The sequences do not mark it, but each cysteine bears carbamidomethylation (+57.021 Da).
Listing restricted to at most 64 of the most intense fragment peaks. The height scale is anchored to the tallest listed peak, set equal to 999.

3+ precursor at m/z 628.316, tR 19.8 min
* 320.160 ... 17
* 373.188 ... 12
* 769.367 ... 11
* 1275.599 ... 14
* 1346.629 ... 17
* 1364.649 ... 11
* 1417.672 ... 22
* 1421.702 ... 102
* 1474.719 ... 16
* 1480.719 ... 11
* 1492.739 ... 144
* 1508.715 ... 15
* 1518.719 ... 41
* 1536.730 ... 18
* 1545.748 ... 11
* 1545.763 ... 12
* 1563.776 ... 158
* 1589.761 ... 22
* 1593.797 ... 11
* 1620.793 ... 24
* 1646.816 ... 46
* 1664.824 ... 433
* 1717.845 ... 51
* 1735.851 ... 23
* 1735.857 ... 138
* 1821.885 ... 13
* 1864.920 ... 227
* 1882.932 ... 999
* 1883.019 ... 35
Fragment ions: nothing assigned
Interpretation: none found

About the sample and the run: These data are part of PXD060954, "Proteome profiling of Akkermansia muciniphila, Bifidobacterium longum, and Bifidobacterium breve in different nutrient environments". The sample originates from Akkermansia muciniphila ATCC BAA-835. Sample details: strain: ATCC BAA-835; treatment: monoculture; medium: BHI base medium; material: cell pellet; time: 24 h. The proteins were cleaved with trypsin. Source instrument: timsTOF Pro.